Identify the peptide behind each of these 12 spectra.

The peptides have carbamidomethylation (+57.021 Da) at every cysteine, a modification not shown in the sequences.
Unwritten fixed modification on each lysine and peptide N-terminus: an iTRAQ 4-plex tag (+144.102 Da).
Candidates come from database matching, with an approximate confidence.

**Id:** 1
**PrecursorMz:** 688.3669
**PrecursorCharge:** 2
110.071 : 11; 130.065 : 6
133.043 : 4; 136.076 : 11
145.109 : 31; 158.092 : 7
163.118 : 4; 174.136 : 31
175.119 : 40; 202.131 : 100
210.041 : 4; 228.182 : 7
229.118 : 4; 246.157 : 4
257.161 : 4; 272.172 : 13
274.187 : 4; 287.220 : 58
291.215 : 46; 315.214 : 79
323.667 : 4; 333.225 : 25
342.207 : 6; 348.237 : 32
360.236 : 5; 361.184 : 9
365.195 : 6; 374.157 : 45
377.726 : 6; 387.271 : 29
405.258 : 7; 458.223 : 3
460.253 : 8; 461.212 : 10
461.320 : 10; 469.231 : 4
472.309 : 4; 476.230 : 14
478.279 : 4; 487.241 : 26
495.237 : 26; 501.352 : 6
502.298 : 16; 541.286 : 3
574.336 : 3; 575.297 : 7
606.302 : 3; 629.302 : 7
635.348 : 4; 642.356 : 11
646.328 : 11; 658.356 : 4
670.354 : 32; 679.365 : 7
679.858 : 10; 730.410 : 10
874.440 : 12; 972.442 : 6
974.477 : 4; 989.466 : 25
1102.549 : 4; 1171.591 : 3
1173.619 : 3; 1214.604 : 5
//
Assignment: TREDLDDLVR
P(correct): 0.99
Modifications: only the fixed ones
Share of listed intensity explained: 27%
Explained peaks:
175.119,y_1 +R
274.187,y_2 +V
387.271,y_3 +L
502.298,y_4 +D
730.410,y_6 +LD
974.477,y_8 +ED
246.157,b_1 +T
646.328,b_4 +RED
874.440,b_6 +LD
989.466,b_7 +D
495.237,b_7++
1102.549,b_8 +L
158.092,y_1-NH3
257.161,y_2-NH3
629.302,b_4-NH3
972.442,b_7-NH3
679.365,precursor-H2O++
679.858,precursor-NH3++
145.109,cleaved tag

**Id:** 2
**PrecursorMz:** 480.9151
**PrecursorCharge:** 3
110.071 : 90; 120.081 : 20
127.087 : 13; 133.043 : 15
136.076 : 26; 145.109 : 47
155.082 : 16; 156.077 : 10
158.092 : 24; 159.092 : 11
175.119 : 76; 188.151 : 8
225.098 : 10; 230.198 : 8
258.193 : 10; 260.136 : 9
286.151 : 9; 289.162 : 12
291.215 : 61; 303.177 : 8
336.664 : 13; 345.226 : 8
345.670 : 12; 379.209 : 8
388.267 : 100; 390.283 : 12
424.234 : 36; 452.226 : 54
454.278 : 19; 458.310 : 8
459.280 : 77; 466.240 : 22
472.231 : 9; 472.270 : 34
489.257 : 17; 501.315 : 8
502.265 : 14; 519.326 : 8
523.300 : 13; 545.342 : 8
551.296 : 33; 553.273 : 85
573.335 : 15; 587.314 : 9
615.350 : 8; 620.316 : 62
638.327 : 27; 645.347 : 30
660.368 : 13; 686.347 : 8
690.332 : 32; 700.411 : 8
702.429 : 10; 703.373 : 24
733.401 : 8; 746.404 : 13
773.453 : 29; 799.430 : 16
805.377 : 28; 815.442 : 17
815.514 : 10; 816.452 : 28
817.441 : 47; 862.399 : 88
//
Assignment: GSYVSIHSSGFR
P(correct): 0.99
Modifications: only the fixed ones
Share of listed intensity explained: 43%
Explained peaks:
175.119,y_1 +R
379.209,y_3 +GF
466.240,y_4 +S
553.273,y_5 +S
690.332,y_6 +H
345.670,y_6++
620.316,y_11++
289.162,b_2 +GS
452.226,b_3 +Y
551.296,b_4 +V
638.327,b_5 +S
158.092,y_1-NH3
336.664,y_6-H2O++
733.401,b_6-H2O
424.234,a_3
523.300,a_4
110.071,imm H
120.081,imm F
136.076,imm Y
145.109,cleaved tag

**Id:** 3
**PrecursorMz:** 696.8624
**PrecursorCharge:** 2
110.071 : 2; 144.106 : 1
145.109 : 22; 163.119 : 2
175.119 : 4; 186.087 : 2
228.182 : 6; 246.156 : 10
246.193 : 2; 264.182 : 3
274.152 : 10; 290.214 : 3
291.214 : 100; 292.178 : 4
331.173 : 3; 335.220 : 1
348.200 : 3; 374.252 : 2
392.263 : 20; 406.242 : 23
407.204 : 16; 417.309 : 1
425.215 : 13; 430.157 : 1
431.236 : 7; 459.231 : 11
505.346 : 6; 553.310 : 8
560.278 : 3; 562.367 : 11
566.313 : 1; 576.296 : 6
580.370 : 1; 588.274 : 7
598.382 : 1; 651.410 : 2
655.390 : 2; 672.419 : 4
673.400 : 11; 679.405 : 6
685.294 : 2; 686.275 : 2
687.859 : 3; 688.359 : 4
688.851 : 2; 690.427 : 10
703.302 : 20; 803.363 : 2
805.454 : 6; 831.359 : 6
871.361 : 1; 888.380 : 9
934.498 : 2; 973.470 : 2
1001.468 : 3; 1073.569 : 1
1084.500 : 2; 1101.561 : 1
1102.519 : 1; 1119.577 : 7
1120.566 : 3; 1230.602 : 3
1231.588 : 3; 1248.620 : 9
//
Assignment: EGQEDQGLTK
P(correct): 0.99
Modifications: only the fixed ones
Share of listed intensity explained: 70%
Explained peaks:
291.214,y_1 +K
392.263,y_2 +T
505.346,y_3 +L
562.367,y_4 +G
690.427,y_5 +Q
805.454,y_6 +D
934.498,y_7 +E
1119.577,y_9 +GQ
274.152,b_1 +E
331.173,b_2 +G
459.231,b_3 +Q
588.274,b_4 +E
703.302,b_5 +D
831.359,b_6 +Q
888.380,b_7 +G
1001.468,b_8 +L
1102.519,b_9 +T
374.252,y_2-H2O
672.419,y_5-H2O
673.400,y_5-NH3
1101.561,y_9-H2O
685.294,b_5-H2O
686.275,b_5-NH3
871.361,b_7-NH3
1084.500,b_9-H2O
246.156,a_1
431.236,a_3
560.278,a_4
803.363,a_6
973.470,a_8
687.859,precursor-H2O++
186.087,int GQ
430.157,int GQED
145.109,cleaved tag
688.359,precursor-H2O++ isotope

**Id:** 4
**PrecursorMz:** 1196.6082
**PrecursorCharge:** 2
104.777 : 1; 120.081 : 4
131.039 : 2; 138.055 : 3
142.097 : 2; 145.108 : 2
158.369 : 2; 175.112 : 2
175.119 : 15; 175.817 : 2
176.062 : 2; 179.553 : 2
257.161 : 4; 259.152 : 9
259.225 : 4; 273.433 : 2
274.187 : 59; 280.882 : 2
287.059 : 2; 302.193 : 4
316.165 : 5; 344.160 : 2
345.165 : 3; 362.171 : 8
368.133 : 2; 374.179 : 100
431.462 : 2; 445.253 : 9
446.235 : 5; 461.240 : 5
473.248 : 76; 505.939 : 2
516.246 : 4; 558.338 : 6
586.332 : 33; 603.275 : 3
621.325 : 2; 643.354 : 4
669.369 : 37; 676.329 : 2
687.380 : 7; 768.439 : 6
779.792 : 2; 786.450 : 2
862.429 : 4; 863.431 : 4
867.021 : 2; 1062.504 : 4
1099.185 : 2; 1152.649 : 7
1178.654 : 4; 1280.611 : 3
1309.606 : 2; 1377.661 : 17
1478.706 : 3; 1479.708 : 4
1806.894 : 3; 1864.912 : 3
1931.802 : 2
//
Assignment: NDVITVQTPAFAESVTEGDVR
P(correct): 0.99
Modifications: only the fixed ones
Share of listed intensity explained: 83%
Explained peaks:
175.119,y_1 +R
274.187,y_2 +V
446.235,y_4 +GD
676.329,y_6 +TE
862.429,y_8 +SV
1062.504,y_10 +AE
1280.611,y_12 +AF
1377.661,y_13 +P
1478.706,y_14 +T
1806.894,y_17 +TVQ
259.152,b_1 +N
374.179,b_2 +D
473.248,b_3 +V
586.332,b_4 +I
687.380,b_5 +T
786.450,b_6 +V
257.161,y_2-NH3
669.369,b_5-H2O
768.439,b_6-H2O
445.253,a_3
558.338,a_4
316.165,int PAF
516.246,int PAFAE
603.275,int PAFAES
120.081,imm F
145.108,cleaved tag
1479.708,y_14 isotope

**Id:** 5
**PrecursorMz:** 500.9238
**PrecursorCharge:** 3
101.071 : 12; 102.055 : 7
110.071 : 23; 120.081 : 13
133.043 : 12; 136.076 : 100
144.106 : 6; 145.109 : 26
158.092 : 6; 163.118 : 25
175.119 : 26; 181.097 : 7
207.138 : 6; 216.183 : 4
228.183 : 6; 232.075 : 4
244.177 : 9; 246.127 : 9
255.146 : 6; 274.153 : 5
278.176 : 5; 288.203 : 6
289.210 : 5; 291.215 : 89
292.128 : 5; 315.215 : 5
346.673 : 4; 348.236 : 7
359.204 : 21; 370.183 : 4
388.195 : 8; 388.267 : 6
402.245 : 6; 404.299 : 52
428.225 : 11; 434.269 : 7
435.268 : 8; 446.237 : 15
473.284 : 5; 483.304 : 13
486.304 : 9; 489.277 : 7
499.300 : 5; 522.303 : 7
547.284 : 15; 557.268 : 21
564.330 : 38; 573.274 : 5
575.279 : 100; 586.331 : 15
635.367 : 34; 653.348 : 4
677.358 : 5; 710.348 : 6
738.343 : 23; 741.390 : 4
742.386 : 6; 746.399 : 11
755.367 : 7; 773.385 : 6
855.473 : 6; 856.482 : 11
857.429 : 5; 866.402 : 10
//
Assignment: VDSEYQACLK
P(correct): 0.99
Modifications: only the fixed ones
Share of listed intensity explained: 66%
Explained peaks:
291.215,y_1 +K
404.299,y_2 +L
564.330,y_3 +C
635.367,y_4 +A
244.177,b_1 +V
359.204,b_2 +D
446.237,b_3 +S
575.279,b_4 +E
738.343,b_5 +Y
866.402,b_6 +Q
274.153,y_3-NH3++
746.399,y_5-NH3
428.225,b_3-H2O
557.268,b_4-H2O
216.183,a_1
547.284,a_4
710.348,a_5
232.075,int AC
292.128,int YQ
101.071,imm Q
102.055,imm E
133.043,imm C(cam)
136.076,imm Y
145.109,cleaved tag

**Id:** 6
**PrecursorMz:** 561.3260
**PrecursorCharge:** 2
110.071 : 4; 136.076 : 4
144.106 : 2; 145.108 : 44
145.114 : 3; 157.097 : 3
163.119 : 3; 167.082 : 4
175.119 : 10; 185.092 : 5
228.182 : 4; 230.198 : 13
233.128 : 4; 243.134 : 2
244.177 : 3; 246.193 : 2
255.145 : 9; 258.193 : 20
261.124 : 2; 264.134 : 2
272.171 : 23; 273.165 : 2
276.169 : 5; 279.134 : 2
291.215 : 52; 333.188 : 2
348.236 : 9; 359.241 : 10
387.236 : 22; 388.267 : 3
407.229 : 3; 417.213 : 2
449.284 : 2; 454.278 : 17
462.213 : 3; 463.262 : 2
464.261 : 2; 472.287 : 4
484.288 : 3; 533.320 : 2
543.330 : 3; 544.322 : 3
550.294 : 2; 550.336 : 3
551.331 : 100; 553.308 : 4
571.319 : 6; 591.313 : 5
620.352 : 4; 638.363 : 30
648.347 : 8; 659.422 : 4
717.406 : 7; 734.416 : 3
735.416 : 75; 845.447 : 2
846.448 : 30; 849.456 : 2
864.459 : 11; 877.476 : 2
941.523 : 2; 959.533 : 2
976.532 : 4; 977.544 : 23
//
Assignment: IEPSPYK
P(correct): 0.99
Modifications: only the fixed ones
Share of listed intensity explained: 74%
Explained peaks:
291.215,y_1 +K
454.278,y_2 +Y
551.331,y_3 +P
638.363,y_4 +S
735.416,y_5 +P
864.459,y_6 +E
258.193,b_1 +I
387.236,b_2 +E
484.288,b_3 +P
571.319,b_4 +S
533.320,y_3-H2O
620.352,y_4-H2O
717.406,y_5-H2O
846.448,y_6-H2O
553.308,b_4-H2O
230.198,a_1
359.241,a_2
543.330,a_4
157.097,int PS-CO
167.082,int PS-H2O
185.092,int PS
233.128,int PY-CO
261.124,int PY
136.076,imm Y
145.108,cleaved tag

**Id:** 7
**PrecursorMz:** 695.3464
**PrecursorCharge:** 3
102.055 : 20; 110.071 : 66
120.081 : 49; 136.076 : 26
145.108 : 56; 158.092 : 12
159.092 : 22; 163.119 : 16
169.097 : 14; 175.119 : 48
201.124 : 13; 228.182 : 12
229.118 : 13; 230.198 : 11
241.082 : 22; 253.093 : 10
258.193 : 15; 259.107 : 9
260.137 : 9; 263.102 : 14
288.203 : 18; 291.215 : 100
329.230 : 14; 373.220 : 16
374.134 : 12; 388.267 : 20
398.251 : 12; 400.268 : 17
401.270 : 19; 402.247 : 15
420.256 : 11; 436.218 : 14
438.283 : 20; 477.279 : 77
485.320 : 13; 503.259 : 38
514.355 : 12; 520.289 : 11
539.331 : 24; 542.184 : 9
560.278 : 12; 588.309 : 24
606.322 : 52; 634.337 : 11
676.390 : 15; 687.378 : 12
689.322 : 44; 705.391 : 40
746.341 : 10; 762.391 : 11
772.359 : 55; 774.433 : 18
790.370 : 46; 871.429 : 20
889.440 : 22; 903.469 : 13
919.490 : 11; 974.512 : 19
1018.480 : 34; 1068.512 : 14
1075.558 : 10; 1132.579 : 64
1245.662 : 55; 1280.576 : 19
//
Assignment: SVGDGETVEFDVVEGEK
P(correct): 0.99
Modifications: only the fixed ones
Share of listed intensity explained: 51%
Explained peaks:
291.215,y_1 +K
420.256,y_2 +E
477.279,y_3 +G
606.322,y_4 +E
705.391,y_5 +V
919.490,y_7 +DV
503.259,b_4
560.278,b_5 +G
689.322,b_6 +E
790.370,b_7 +T
889.440,b_8 +V
1018.480,b_9 +E
1280.576,b_11 +FD
402.247,y_2-H2O
588.309,y_4-H2O
687.378,y_5-H2O
772.359,b_7-H2O
871.429,b_8-H2O
201.124,int TV
229.118,int VE
263.102,int FD
102.055,imm E
120.081,imm F
145.108,cleaved tag

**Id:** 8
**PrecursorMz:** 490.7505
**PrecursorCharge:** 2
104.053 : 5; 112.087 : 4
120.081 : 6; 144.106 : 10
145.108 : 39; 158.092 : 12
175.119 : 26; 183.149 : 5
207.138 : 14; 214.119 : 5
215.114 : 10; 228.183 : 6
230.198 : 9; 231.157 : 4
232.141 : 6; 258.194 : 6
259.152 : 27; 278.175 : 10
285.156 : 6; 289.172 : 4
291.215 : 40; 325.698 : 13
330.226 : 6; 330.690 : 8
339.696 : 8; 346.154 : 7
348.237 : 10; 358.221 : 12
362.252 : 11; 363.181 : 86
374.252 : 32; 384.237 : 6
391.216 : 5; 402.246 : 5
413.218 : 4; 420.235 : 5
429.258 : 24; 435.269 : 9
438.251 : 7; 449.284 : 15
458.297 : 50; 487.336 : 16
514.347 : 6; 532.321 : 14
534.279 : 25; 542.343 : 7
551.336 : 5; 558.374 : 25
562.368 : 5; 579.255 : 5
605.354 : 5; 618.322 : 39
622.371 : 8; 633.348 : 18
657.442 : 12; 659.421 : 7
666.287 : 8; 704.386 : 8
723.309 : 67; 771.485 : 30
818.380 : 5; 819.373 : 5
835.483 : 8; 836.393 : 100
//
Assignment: LGSTDMGR
P(correct): 0.99
Modifications: only the fixed ones
Share of listed intensity explained: 37%
Explained peaks:
175.119,y_1 +R
232.141,y_2 +G
363.181,y_3 +M
579.255,y_5 +TD
666.287,y_6 +S
723.309,y_7 +G
258.194,b_1 +L
402.246,b_3 +GS
618.322,b_5 +TD
158.092,y_1-NH3
215.114,y_2-NH3
346.154,y_3-NH3
384.237,b_3-H2O
230.198,a_1
374.252,a_3
104.053,imm M
112.087,imm R-NH3
145.108,cleaved tag

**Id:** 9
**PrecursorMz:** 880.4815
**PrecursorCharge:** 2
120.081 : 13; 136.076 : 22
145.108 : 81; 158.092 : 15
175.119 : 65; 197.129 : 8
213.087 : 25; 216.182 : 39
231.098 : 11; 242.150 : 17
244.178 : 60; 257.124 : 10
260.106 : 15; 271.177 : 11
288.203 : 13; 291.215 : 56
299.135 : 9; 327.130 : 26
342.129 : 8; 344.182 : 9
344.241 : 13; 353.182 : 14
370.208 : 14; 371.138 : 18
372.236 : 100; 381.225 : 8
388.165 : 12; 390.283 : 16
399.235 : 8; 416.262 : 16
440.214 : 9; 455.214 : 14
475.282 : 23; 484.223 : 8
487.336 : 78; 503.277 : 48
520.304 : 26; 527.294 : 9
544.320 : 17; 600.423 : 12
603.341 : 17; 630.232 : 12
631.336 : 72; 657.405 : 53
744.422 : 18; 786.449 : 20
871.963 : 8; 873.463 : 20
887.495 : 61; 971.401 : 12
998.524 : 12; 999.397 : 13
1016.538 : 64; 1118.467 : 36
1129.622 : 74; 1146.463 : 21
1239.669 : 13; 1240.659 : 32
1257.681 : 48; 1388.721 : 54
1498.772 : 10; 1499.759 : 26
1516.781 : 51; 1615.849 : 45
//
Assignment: VQMQLETELQQLR
P(correct): 0.99
Modifications: only the fixed ones
Share of listed intensity explained: 73%
Explained peaks:
175.119,y_1 +R
288.203,y_2 +L
416.262,y_3 +Q
544.320,y_4 +Q
657.405,y_5 +L
786.449,y_6 +E
887.495,y_7 +T
1016.538,y_8 +E
1129.622,y_9 +L
1257.681,y_10 +Q
1388.721,y_11 +M
1516.781,y_12 +Q
244.178,b_1 +V
372.236,b_2 +Q
503.277,b_3 +M
631.336,b_4 +Q
744.422,b_5 +L
873.463,b_6 +E
158.092,y_1-NH3
271.177,y_2-NH3
399.235,y_3-NH3
527.294,y_4-NH3
998.524,y_8-H2O
1239.669,y_10-H2O
1240.659,y_10-NH3
1498.772,y_12-H2O
1499.759,y_12-NH3
216.182,a_1
344.241,a_2
475.282,a_3
603.341,a_4
871.963,precursor-NH3++
213.087,int ET-H2O
231.098,int ET
242.150,int QL
257.124,int QQ
260.106,int QM
344.182,int LET
370.208,int LQQ
388.165,int QMQ
145.108,cleaved tag

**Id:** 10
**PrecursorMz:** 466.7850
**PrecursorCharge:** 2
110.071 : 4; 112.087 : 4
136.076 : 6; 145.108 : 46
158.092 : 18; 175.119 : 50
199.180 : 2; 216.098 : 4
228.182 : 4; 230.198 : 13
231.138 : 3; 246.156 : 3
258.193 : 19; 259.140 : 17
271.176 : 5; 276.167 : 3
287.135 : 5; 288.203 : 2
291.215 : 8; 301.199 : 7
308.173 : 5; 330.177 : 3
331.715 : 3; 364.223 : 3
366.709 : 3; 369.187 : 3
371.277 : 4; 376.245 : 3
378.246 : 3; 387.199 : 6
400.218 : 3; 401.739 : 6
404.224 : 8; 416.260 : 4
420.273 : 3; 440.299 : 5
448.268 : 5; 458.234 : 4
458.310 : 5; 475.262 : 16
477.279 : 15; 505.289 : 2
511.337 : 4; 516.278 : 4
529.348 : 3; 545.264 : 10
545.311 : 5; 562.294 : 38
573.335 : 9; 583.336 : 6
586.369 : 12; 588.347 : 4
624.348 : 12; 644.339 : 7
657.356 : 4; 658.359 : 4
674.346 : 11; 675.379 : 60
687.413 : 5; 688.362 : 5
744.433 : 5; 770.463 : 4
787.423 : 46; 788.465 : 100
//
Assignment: LLSAGATR
P(correct): 0.99
Modifications: only the fixed ones
Share of listed intensity explained: 51%
Explained peaks:
175.119,y_1 +R
276.167,y_2 +T
404.224,y_4 +GA
475.262,y_5 +A
562.294,y_6 +S
675.379,y_7 +L
258.193,b_1 +L
371.277,b_2 +L
458.310,b_3 +S
529.348,b_4 +A
586.369,b_5 +G
158.092,y_1-NH3
259.140,y_2-NH3
330.177,y_3-NH3
387.199,y_4-NH3
458.234,y_5-NH3
545.264,y_6-NH3
440.299,b_3-H2O
511.337,b_4-H2O
230.198,a_1
216.098,int SAG
287.135,int SAGA
112.087,imm R-NH3
145.108,cleaved tag

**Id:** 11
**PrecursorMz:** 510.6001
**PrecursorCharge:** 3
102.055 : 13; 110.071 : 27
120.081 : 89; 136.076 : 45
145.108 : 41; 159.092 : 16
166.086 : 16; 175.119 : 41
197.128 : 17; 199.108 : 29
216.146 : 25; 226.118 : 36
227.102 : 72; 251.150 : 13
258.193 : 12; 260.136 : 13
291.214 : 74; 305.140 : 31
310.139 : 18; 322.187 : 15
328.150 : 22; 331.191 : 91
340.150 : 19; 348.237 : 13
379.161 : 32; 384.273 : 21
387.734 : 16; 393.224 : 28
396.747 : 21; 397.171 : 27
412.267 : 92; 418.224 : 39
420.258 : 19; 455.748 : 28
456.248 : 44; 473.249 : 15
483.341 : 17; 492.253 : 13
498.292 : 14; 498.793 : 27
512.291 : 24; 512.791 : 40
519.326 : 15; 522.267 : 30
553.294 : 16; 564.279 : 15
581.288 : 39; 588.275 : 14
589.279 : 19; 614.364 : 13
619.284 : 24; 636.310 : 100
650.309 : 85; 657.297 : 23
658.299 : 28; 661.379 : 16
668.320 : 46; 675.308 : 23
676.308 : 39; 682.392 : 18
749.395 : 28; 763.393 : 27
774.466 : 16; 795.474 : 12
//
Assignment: CLYSLINEAFR
P(correct): 0.99
Modifications: only the fixed ones
Share of listed intensity explained: 38%
Explained peaks:
175.119,y_1 +R
322.187,y_2 +F
393.224,y_3 +A
522.267,y_4 +E
636.310,y_5 +N
749.395,y_6 +I
305.140,b_1 +C
418.224,b_2 +L
581.288,b_3 +Y
668.320,b_4 +S
619.284,y_5-NH3
650.309,b_4-H2O
763.393,b_5-H2O
553.294,a_3
102.055,imm E
120.081,imm F
136.076,imm Y
145.108,cleaved tag

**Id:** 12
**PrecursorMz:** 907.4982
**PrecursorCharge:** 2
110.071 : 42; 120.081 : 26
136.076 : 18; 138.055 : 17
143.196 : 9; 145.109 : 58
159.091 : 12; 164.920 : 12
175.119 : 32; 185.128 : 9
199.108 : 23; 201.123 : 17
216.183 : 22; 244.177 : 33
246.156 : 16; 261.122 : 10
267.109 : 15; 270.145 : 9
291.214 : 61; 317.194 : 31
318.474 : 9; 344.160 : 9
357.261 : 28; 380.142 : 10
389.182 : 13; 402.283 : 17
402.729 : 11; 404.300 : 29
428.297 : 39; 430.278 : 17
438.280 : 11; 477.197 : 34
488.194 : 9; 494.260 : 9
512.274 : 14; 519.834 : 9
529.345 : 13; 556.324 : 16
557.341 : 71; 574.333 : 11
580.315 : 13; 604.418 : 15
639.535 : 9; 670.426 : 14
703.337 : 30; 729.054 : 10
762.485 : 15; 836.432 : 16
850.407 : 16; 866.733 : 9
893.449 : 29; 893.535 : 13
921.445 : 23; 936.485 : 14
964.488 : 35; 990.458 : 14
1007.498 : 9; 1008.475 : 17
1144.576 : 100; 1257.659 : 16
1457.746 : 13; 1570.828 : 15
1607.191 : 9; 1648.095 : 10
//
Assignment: VLAELPATELVQACR
P(correct): 0.90
Modifications: only the fixed ones
Share of listed intensity explained: 36%
Explained peaks:
175.119,y_1 +R
1144.576,y_10
1257.659,y_11 +L
1457.746,y_13 +AE
1570.828,y_14 +L
244.177,b_1 +V
357.261,b_2 +L
428.297,b_3 +A
557.341,b_4 +E
670.426,b_5 +L
216.183,a_1
529.345,a_4
270.145,int PAT
512.274,int PATEL
145.109,cleaved tag

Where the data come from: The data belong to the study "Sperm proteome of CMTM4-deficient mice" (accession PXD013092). Sampled organism(s): Mus musculus. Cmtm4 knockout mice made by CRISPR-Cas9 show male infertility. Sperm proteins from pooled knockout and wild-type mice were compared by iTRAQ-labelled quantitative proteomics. Recorded for this sample: material: sperm; itraq mix: Cmtm4 knockout and wild type. The peptides come from proteins digested with trypsin. Measurements were performed with Q Exactive as the instrument.